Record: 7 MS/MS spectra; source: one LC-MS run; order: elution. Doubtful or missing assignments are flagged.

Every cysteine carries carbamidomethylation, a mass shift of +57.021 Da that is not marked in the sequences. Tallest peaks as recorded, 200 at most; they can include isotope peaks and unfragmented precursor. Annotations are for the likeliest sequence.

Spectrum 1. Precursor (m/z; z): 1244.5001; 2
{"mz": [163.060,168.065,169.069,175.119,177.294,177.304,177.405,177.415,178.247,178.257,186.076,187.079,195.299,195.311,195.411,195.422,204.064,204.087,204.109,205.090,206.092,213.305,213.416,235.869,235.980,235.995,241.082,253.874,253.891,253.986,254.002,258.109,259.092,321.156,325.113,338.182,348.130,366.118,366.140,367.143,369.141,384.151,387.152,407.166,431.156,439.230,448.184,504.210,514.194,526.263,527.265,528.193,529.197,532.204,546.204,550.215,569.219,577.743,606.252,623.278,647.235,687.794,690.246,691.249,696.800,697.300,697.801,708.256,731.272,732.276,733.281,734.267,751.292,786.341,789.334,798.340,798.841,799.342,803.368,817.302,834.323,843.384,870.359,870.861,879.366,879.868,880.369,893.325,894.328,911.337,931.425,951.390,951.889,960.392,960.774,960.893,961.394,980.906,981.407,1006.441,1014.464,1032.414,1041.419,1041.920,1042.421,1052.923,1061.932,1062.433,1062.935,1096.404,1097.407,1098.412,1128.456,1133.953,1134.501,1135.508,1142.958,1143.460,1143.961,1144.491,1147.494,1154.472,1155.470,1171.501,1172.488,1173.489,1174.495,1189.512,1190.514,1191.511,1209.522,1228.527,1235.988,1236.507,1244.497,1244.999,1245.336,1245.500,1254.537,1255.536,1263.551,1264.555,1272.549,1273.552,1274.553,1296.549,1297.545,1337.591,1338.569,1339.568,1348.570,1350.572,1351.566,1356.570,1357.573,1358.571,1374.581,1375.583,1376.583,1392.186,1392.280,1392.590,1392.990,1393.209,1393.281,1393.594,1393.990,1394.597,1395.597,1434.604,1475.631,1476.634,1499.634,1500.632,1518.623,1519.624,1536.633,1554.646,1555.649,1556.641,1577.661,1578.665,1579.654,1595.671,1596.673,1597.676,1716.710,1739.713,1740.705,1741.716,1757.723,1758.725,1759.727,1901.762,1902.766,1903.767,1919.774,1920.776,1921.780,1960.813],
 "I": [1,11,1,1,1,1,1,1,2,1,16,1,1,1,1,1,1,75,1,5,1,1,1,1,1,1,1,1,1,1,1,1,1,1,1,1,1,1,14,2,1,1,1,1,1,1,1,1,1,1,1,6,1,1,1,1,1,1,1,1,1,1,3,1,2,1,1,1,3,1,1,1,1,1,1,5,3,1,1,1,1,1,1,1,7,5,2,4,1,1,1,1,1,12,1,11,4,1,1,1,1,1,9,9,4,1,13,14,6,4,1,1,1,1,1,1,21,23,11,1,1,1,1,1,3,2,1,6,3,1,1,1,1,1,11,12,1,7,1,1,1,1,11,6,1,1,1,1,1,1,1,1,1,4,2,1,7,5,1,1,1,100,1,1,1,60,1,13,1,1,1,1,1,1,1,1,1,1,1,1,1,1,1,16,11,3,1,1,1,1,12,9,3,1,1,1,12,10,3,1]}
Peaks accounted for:
ion	m/z
y1	175.12
y4	526.26
b3-H2O	369.14
HexNAc-2H2O	168.07
HexNAc-H2O	186.08
HexNAc	204.09
HexHexNAc	366.14
Hex2HexNAc	528.19
Y1^2	696.80
Y2^2	798.34
Y3^2	879.37
Y4^2	960.39
Y5^2	1041.42
Y0	1189.51
Y1	1392.59
Y2	1595.67
Y3	1757.72
Y4	1919.77
prec^2	1244.50
int(EQ)	258.11
HexNAc-2H2O iso1	169.07
HexNAc-H2O iso1	187.08
HexNAc iso1	205.09
HexNAc iso2	206.09
HexHexNAc iso1	367.14
y4 iso1	527.27
Hex2HexNAc iso1	529.20
Y1^2 iso1	697.30
Y1^2 iso2	697.80
Y2^2 iso1	798.84
Y2^2 iso2	799.34
Y3^2 iso1	879.87
Y3^2 iso2	880.37
Y4^2 iso1	960.89
Y4^2 iso2	961.39
Y5^2 iso1	1041.92
Y5^2 iso2	1042.42
Y0 iso1	1190.51
Y0 iso2	1191.51
prec^2 iso1	1245.00
prec^2 iso2	1245.50
Y2 iso1	1596.67
Y2 iso2	1597.68
Y3 iso1	1758.73
Y3 iso2	1759.73
Y4 iso1	1920.78
Y4 iso2	1921.78
Possible identities:
1. EEQYN(HexNAc4Hex3)STYR (prob. 0.90)
Modifications: an N-glycan of composition HexNAc4Hex3 on N5 | Elemental formula: C100H154N18O55 | Explained intensity: 61% | Order not fixed by the main ion series: E1-N5, S6-Y8

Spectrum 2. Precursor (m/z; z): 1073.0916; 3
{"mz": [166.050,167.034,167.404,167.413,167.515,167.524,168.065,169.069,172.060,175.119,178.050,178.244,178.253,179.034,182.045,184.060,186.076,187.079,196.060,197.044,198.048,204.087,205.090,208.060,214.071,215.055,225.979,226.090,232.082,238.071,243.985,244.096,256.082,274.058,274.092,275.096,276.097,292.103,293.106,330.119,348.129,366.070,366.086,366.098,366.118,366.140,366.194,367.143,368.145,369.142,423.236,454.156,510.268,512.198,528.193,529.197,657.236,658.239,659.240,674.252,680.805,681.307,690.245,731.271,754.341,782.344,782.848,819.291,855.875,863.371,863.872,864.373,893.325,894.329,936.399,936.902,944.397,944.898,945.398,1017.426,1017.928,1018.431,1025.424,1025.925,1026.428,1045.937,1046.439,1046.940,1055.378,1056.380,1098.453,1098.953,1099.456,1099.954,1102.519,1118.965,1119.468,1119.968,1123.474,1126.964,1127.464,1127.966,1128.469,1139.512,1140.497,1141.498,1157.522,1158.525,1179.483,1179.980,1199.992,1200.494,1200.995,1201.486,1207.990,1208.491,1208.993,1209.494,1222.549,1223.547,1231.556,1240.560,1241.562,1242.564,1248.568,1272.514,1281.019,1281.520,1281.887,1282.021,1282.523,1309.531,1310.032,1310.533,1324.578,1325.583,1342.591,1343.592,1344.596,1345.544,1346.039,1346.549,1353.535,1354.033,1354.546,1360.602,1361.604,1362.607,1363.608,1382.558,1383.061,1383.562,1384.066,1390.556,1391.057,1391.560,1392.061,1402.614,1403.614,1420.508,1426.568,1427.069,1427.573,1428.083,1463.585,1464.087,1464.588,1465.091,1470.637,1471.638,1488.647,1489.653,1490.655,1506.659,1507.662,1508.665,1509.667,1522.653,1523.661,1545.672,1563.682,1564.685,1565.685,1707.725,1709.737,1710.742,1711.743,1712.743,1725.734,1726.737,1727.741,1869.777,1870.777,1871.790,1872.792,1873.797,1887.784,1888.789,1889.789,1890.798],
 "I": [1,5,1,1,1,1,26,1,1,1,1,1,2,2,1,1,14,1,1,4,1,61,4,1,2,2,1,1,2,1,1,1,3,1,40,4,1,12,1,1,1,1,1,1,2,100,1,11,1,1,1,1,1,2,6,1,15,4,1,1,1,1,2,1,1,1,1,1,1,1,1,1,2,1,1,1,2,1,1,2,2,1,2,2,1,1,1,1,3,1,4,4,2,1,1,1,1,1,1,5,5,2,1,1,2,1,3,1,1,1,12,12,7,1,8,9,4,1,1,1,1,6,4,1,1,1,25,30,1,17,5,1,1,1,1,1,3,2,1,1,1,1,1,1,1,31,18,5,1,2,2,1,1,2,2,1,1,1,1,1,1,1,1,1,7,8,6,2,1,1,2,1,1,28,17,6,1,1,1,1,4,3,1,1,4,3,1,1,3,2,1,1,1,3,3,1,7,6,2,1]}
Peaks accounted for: no assignments
Possible identities: unidentified

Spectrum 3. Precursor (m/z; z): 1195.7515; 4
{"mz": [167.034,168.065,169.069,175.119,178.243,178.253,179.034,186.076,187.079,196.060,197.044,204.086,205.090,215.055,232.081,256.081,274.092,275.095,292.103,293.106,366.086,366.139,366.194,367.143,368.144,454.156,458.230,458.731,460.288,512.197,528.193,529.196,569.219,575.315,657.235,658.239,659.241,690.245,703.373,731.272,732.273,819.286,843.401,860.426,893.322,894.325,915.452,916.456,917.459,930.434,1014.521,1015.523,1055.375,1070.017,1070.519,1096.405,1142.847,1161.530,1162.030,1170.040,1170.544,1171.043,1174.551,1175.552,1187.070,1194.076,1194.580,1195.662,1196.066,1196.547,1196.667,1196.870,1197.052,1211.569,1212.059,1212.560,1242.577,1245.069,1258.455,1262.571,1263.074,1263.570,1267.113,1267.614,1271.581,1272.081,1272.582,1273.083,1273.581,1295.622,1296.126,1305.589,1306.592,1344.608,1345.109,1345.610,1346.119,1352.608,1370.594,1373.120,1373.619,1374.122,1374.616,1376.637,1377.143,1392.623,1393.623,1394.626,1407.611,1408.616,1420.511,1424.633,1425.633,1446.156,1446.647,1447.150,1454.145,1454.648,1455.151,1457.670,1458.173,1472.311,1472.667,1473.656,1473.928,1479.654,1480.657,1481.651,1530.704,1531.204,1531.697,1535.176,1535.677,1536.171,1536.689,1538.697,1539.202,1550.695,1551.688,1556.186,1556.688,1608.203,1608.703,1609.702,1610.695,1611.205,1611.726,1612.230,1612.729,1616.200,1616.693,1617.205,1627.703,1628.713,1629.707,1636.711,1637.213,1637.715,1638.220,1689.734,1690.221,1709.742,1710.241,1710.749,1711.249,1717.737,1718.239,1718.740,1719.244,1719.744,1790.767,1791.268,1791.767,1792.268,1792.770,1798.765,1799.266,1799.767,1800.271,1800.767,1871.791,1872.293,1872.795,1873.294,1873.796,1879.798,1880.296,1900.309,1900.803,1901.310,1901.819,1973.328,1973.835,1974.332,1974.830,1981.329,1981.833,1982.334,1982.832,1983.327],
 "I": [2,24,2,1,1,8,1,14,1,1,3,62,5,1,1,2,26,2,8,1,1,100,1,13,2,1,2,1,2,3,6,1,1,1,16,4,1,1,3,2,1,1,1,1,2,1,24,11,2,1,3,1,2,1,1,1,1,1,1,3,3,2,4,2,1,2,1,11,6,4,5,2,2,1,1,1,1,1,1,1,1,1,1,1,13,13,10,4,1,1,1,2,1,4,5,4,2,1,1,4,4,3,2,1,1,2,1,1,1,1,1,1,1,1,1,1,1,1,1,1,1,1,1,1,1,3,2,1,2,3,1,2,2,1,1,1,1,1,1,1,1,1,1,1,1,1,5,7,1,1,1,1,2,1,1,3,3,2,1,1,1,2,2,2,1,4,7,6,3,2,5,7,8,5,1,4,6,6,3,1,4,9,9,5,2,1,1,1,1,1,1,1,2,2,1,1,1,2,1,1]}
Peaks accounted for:
ion	m/z
y1	175.12
y4	460.29
y6	703.37
y8	915.45
y8^2	458.23
y9	1014.52
y10	1174.55
y11	1305.59
y12	1392.62
y13	1479.65
y14	1550.70
b13	1424.63
b15	1636.71
b8-NH3	843.40
a15	1608.70
HexNAc-2H2O	168.07
HexNAc-H2O	186.08
HexNAc	204.09
NeuAc-H2O	274.09
NeuAc	292.10
HexHexNAc	366.14
Hex2HexNAc	528.19
HexHexNAcNeuAc	657.24
Y0^2	1170.04
Y1^2	1271.58
Y2^2	1373.12
Y3^2	1454.15
Y4^2	1535.18
HexNAc-2H2O iso1	169.07
HexNAc-H2O iso1	187.08
HexNAc iso1	205.09
NeuAc-H2O iso1	275.10
NeuAc iso1	293.11
HexHexNAc iso1	367.14
HexHexNAc iso2	368.14
y8^2 iso1	458.73
Hex2HexNAc iso1	529.20
HexHexNAcNeuAc iso1	658.24
HexHexNAcNeuAc iso2	659.24
y8 iso1	916.46
y8 iso2	917.46
y9 iso1	1015.52
Y0^2 iso1	1170.54
Y0^2 iso2	1171.04
y10 iso1	1175.55
Y1^2 iso1	1272.08
Y1^2 iso2	1272.58
Y1^2 iso3	1273.08
y11 iso1	1306.59
Y2^2 iso1	1373.62
Y2^2 iso2	1374.12
Y2^2 iso3	1374.62
y12 iso1	1393.62
y12 iso2	1394.63
b13 iso1	1425.63
Y3^2 iso1	1454.65
Y3^2 iso2	1455.15
y13 iso1	1480.66
y13 iso2	1481.65
Y4^2 iso1	1535.68
Y4^2 iso2	1536.17
y14 iso1	1551.69
a15 iso1	1609.70
a15 iso2	1610.70
b15 iso1	1637.72
Possible identities:
1. GLTFQQNASSMCVPDQDTAIR with an N-glycan of about 2441 Da, composition not settled (prob. 0.90)

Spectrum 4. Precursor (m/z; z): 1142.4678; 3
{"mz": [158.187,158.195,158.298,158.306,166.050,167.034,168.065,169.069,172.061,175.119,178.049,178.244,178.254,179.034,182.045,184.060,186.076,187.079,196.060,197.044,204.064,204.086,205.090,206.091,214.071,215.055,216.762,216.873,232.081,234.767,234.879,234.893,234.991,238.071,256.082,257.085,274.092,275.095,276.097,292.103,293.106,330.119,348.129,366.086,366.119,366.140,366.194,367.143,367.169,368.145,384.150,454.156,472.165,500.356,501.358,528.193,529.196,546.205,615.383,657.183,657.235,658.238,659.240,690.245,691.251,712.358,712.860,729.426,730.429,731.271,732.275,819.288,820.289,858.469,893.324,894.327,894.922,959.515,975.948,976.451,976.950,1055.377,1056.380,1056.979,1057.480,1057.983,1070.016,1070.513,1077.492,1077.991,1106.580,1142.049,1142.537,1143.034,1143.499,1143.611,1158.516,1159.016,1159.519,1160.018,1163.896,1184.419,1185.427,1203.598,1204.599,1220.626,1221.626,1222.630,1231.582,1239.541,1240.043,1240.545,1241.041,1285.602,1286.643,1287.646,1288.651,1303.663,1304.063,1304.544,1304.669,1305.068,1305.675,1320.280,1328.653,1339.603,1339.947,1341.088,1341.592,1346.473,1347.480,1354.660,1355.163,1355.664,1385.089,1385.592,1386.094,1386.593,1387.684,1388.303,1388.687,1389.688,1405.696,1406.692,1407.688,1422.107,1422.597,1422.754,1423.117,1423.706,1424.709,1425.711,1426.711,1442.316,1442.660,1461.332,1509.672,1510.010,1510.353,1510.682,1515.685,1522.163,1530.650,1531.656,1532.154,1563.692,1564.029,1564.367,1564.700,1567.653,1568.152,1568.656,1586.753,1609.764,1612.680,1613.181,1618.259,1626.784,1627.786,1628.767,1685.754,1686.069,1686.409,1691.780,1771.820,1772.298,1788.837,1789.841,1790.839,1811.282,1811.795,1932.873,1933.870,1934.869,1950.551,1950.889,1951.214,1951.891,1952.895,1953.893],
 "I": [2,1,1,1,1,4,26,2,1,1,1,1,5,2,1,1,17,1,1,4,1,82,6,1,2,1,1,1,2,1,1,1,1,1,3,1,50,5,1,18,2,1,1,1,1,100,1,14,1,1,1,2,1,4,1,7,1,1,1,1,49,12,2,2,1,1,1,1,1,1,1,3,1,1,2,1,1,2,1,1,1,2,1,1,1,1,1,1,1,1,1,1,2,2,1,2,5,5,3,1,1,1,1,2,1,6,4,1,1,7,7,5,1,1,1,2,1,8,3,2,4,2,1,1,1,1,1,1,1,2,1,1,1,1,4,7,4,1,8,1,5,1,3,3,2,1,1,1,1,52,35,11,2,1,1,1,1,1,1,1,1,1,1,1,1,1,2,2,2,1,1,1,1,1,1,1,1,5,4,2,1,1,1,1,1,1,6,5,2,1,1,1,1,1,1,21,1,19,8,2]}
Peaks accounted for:
ion	m/z
y1	175.12
y4	500.36
y6	729.43
y8	959.52
HexNAc-2H2O	168.07
HexNAc-H2O	186.08
HexNAc	204.09
NeuAc-H2O	274.09
NeuAc	292.10
HexHexNAc	366.14
Hex2HexNAc	528.19
HexHexNAcNeuAc	657.24
Y1^2	712.36
Y5^2	1056.98
Y0	1220.63
Y1	1423.71
Y2	1626.78
Y3	1788.84
Y4	1950.89
HexNAc-2H2O iso1	169.07
HexNAc-H2O iso1	187.08
HexNAc iso1	205.09
HexNAc iso2	206.09
NeuAc-H2O iso1	275.10
NeuAc-H2O iso2	276.10
NeuAc iso1	293.11
HexHexNAc iso1	367.14
HexHexNAc iso2	368.15
y4 iso1	501.36
Hex2HexNAc iso1	529.20
HexHexNAcNeuAc iso1	658.24
HexHexNAcNeuAc iso2	659.24
Y1^2 iso1	712.86
y6 iso1	730.43
Y5^2 iso1	1057.48
Y5^2 iso2	1057.98
Y0 iso1	1221.63
Y0 iso2	1222.63
Y1 iso1	1424.71
Y1 iso2	1425.71
Y1 iso3	1426.71
Y2 iso1	1627.79
Y3 iso1	1789.84
Y3 iso2	1790.84
Y4 iso1	1951.89
Y4 iso2	1952.90
Y4 iso3	1953.89
Possible identities:
1. N(HexNAc4Hex5NeuAc2)FTENDLLVR (prob. 0.90)
Modifications: an N-glycan of composition HexNAc4Hex5NeuAc2 on N1 | Elemental formula: C137H221N21O79 | Explained intensity: 73% | Order not fixed by the main ion series: N1-F2, T3-E4, N5-D6, L7-V9

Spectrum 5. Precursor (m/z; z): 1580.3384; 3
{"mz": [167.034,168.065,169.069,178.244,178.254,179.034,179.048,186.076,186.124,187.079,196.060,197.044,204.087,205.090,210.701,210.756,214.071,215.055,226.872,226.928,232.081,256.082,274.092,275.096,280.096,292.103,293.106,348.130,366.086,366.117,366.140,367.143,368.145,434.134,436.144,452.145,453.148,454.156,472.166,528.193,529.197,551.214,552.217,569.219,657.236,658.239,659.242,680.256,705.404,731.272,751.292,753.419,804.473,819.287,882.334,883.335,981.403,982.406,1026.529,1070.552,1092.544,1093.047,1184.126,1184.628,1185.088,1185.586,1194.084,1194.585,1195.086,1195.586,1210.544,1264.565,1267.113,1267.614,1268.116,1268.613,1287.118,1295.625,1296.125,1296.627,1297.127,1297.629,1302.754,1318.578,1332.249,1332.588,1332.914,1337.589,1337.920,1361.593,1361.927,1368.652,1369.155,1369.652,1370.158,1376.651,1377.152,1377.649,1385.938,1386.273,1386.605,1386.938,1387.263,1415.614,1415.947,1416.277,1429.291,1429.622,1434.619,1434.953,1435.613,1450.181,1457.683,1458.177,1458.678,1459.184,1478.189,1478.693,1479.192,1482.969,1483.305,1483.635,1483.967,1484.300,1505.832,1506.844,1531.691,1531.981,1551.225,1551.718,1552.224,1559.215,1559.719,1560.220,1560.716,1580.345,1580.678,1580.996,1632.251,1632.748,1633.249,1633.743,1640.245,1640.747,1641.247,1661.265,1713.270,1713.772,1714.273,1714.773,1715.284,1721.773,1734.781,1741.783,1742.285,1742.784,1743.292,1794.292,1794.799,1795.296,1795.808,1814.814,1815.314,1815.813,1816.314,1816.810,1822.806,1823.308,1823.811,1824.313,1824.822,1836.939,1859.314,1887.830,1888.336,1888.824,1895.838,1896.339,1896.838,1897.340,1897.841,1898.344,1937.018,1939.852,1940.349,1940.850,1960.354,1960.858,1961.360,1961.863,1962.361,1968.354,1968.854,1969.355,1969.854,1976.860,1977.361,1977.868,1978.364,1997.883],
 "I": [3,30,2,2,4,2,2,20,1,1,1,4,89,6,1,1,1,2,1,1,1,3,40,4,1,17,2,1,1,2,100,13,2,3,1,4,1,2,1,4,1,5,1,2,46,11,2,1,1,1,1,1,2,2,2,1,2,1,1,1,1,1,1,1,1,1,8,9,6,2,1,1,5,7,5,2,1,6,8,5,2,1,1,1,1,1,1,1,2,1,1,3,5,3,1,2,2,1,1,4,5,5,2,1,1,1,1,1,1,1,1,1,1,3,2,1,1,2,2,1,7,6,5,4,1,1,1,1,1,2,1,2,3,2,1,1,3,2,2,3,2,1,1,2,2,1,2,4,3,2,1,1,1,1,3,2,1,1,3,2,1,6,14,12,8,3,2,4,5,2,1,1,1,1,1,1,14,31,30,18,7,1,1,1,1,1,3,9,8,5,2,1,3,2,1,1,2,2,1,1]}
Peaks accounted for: no assignments
Possible identities: no peptide assigned

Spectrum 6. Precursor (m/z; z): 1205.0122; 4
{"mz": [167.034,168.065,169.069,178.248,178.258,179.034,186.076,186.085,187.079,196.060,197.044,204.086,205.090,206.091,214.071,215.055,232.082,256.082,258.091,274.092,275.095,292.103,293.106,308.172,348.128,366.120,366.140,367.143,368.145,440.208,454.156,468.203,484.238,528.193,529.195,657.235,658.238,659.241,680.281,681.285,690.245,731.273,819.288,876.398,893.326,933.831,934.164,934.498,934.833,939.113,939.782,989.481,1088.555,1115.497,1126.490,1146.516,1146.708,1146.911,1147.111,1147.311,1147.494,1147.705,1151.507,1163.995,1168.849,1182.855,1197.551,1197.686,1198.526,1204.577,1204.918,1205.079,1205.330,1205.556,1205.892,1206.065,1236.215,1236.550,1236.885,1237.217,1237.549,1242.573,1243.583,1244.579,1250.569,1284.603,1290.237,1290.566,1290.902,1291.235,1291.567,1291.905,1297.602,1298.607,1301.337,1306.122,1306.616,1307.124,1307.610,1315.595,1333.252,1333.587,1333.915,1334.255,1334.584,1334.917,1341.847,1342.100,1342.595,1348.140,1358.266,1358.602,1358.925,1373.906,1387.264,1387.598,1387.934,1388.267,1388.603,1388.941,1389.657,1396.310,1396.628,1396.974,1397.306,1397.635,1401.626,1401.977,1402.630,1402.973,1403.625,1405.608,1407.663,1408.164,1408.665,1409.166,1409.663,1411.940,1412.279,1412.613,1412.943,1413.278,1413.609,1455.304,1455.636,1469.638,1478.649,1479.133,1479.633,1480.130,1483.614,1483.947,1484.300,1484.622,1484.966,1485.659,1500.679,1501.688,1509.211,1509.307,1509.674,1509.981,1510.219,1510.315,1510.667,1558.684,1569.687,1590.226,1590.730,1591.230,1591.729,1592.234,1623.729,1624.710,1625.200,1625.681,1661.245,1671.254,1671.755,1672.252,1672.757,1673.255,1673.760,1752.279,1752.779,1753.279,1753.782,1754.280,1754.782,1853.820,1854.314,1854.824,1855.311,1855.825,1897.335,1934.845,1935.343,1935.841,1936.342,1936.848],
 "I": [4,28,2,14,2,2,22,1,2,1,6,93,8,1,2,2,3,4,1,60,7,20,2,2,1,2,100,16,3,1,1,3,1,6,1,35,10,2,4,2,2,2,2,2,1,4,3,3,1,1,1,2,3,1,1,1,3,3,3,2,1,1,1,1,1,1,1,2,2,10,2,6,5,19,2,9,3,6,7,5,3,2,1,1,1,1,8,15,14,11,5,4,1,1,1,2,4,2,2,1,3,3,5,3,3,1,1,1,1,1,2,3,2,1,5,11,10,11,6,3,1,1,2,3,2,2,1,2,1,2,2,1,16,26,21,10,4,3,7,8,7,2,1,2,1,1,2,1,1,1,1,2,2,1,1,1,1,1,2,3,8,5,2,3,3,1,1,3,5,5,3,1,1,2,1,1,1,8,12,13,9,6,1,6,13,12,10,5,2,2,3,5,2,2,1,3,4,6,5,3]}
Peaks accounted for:
ion	m/z
b3	308.17
b4	468.20
b6	680.28
b8	876.40
b9	989.48
b10	1088.56
a4	440.21
HexNAc-2H2O	168.07
HexNAc-H2O	186.08
HexNAc	204.09
NeuAc-H2O	274.09
NeuAc	292.10
HexHexNAc	366.14
Hex2HexNAc	528.19
HexHexNAcNeuAc	657.24
Y0^2	1306.12
Y1^2	1407.66
Y2^2	1509.21
Y3^2	1590.23
Y4^2	1671.25
Y5^2	1752.28
int(CP)	258.09
HexNAc-2H2O iso1	169.07
HexNAc-H2O iso1	187.08
HexNAc iso1	205.09
HexNAc iso2	206.09
NeuAc-H2O iso1	275.10
NeuAc iso1	293.11
HexHexNAc iso1	367.14
HexHexNAc iso2	368.15
Hex2HexNAc iso1	529.20
HexHexNAcNeuAc iso1	658.24
HexHexNAcNeuAc iso2	659.24
b6 iso1	681.29
Y0^2 iso1	1306.62
Y0^2 iso2	1307.12
Y1^2 iso1	1408.16
Y1^2 iso2	1408.67
Y1^2 iso3	1409.17
Y3^2 iso1	1590.73
Y3^2 iso2	1591.23
Y3^2 iso3	1591.73
Y4^2 iso1	1671.76
Y4^2 iso2	1672.25
Y4^2 iso3	1672.76
Y5^2 iso1	1752.78
Y5^2 iso2	1753.28
Y5^2 iso3	1753.78
Possible identities:
1. LGHCPDPVLVNGEFSSSGPVN(HexNAc4Hex5NeuAc2)VSDK as its M+1 isotope (prob. 0.90)
Modifications: an N-glycan of composition HexNAc4Hex5NeuAc2 on N21 | Elemental formula: C196H311N37O100S | Explained intensity: 57% | Order not fixed by the main ion series: L1-H3, P5-D6, P7-V8, N11-K25

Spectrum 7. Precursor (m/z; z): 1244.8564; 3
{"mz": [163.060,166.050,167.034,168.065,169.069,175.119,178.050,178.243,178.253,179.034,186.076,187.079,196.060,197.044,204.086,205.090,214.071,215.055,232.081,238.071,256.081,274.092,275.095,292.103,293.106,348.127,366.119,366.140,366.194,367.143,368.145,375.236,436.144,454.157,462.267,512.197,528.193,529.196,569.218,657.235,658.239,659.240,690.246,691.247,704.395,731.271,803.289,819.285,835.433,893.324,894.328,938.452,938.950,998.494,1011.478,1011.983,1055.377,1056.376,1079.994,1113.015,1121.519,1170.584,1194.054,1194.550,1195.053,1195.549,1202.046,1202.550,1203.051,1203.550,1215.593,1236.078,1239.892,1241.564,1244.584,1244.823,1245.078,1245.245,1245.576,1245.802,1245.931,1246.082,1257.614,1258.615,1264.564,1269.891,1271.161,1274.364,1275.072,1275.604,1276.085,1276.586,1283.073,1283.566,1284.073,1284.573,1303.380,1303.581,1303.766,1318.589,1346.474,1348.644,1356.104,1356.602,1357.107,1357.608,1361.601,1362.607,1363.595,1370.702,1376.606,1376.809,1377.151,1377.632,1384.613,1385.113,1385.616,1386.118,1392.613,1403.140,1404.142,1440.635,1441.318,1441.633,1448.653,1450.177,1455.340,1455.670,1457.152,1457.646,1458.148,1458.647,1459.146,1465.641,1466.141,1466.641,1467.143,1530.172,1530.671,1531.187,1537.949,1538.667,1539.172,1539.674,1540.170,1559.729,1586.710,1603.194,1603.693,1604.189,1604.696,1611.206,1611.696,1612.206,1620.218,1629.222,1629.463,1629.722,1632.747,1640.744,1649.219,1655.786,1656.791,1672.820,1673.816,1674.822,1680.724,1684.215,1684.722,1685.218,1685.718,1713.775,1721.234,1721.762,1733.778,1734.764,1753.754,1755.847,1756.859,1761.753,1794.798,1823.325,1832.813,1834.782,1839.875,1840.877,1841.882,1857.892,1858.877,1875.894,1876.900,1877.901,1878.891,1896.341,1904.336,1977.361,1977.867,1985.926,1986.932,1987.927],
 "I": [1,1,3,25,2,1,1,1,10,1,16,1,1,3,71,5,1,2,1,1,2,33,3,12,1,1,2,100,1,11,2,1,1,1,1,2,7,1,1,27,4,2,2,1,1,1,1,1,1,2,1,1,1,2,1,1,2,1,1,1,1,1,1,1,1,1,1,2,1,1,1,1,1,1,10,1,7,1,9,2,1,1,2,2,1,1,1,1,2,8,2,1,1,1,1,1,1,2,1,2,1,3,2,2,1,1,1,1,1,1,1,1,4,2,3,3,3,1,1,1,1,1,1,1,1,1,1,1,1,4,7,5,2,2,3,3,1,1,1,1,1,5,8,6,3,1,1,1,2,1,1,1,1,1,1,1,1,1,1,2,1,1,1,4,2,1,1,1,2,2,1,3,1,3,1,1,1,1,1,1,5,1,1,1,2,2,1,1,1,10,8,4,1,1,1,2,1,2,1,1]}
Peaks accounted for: no assignments
Possible identities: no reliable match

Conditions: Material from Homo sapiens was analysed. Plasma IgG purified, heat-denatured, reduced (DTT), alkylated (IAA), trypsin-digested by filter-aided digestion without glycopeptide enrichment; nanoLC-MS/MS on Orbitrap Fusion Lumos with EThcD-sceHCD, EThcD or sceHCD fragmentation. Conditions of this sample: material: blood plasma IgG; clinical group: healthy control. The proteins were cleaved with trypsin. Acquisition: HCD on Orbitrap Fusion Lumos.